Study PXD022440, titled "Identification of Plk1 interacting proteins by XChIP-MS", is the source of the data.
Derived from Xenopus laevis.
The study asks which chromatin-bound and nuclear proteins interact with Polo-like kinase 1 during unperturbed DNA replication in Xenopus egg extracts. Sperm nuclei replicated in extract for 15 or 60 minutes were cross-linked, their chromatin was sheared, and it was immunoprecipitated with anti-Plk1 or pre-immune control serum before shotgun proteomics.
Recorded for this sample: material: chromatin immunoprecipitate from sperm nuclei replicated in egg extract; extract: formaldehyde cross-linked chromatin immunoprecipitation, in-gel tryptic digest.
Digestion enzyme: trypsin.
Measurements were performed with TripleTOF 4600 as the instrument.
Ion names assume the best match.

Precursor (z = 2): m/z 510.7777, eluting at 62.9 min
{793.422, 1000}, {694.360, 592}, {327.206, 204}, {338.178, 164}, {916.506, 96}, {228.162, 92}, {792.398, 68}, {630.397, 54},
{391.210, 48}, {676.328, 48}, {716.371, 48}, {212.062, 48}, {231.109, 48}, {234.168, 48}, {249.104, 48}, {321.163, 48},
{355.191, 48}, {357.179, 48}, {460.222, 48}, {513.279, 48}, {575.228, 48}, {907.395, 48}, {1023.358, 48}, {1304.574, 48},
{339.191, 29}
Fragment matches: 338.178 -> y2 +YR, 694.360 -> y5 +LNE, 793.422 -> y6 +V, 327.206 -> b3 +NIV, 676.328 -> y5-H2O, 357.179 -> LNE internal
Peptide call: NIVLNEYR, probability 90%
PTMs: none; Molecular formula: C45H73N13O14; Monoisotopic mass: 1019.5400 Da; Precursor error: +0.8 ppm; Matched intensity: 67%; Cleavages seen: 3 of 7; Source protein: Polyribonucleotide nucleotidyltransferase 1, mitochondrial (XELAEV_18028835mg, A0A974CQI2); Protein positions: 356-363; Organism: Xenopus laevis; Observed mass: 1019.541 Da; Residues whose order the peaks leave open: N1-I2, L4-E6, Y7-R8